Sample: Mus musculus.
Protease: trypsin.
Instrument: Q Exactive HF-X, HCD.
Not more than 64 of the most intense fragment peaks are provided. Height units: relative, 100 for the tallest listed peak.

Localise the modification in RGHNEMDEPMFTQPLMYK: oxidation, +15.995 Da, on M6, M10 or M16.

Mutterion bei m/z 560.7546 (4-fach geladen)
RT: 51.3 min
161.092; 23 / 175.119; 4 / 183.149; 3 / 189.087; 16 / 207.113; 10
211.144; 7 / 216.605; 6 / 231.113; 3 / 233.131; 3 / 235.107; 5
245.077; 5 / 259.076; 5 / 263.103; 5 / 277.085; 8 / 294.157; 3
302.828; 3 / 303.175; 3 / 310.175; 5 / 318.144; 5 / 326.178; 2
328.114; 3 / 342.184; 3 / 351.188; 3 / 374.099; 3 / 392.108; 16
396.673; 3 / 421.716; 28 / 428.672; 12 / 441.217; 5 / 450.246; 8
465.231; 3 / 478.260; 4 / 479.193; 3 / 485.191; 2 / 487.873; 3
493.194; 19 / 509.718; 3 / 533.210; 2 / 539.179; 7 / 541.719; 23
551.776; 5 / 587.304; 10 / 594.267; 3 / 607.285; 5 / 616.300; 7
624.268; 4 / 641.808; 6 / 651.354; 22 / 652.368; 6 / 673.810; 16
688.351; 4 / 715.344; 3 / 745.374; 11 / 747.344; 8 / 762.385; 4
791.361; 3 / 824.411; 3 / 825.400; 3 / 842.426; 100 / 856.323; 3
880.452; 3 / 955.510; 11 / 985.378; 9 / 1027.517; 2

b7²⁺ at 428.672, b8²⁺ at 493.194 and b9²⁺ at 541.719 can be matched with the modification on M6, but not with it on M10. Supporting ion data: b8²⁺ at 493.194, b9²⁺ at 541.719 and y5 at 651.354. Fit: M6, not M16. The site turns out to be M6: RGHNEM[+15.9949]DEPMFTQPLMYK.

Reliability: confident
Interpreted peaks:
310.175: y2
326.178: y5²⁺
342.184: internal PLM
351.188: b3
428.672: b7²⁺
441.217: y3
465.231: b4
487.873: b12³⁺
493.194: b8²⁺
533.210: b9-NH3²⁺
541.719: b9²⁺
594.267: b5
651.354: y5
762.385: y6-NH3
880.452: y7
985.378: b8
1027.517: y8